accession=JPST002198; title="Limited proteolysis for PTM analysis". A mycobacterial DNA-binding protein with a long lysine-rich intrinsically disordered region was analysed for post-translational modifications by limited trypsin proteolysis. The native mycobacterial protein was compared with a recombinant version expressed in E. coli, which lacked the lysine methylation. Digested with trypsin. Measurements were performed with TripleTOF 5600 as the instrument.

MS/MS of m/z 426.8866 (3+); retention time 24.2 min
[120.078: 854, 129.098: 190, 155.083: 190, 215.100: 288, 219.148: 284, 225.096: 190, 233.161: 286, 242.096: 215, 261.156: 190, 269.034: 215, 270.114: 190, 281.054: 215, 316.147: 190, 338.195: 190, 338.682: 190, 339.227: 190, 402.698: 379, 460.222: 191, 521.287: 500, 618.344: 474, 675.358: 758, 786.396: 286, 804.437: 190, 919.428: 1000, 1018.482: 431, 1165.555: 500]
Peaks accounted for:
ion	m/z
y4	521.287
y5	618.344
y6	675.358
y7++	402.698
y8	919.428
y8++	460.222
y9	1018.482
y10	1165.555
b2	261.156
y7-H2O	786.396
a2	233.161
internal VD	215.100
Call: IFVDEGPSMKR
Confidence: 0.99
Theoretical neutral mass: 1277.6438 Da
Mass error: -4.6 ppm
Cleavages seen: 7 of 10
Taxon: Escherichia coli
Order not shown by the fragments: S8-R11